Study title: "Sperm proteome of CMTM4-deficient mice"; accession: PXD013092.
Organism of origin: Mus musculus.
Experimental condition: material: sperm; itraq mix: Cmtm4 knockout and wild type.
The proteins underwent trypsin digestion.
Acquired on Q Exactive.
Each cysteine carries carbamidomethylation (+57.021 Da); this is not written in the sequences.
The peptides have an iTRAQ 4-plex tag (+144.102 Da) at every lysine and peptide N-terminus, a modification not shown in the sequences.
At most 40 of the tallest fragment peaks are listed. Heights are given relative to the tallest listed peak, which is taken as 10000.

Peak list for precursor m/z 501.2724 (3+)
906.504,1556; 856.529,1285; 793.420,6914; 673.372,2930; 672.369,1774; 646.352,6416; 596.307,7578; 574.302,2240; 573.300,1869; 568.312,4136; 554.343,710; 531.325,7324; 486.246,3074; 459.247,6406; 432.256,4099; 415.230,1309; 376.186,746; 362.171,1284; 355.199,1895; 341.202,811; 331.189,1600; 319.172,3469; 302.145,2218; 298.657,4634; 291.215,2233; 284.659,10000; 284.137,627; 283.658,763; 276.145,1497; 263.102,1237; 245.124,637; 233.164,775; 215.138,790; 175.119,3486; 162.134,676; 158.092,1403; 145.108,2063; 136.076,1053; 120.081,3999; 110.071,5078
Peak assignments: 175.119 y(1); 319.172 y(3); 432.256 y(4); 531.325 y(5); 646.352 y(6); 793.420 y(7); 906.504 y(8); 331.189 b(1); 459.247 b(2); 596.307 b(3); 298.657 b(3)^2; 355.199 b(4)^2; 486.246 b(6)^2; 158.092 y(1)-17; 245.124 y(2)-17; 302.145 y(3)-17; 415.230 y(4)-17; 568.312 a(3); 263.102 int(FD); 362.171 int(FDV); 376.186 int(LFD); 110.071 immonium H; 120.081 immonium F; 145.108 tag ion
Best hit: WQHLFDVIGSR
Confidence: high, 99%
Modified residues: only the fixed ones; Calculated mass: 1500.7959 Da; Precursor mass error: -0.4 ppm; Backbone bonds with an ion: 9 of 10; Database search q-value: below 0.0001; Protein match: Nesprin-2 (Syne2, Q6ZWQ0); Species: Mus musculus; Order taken from the database: G9-S10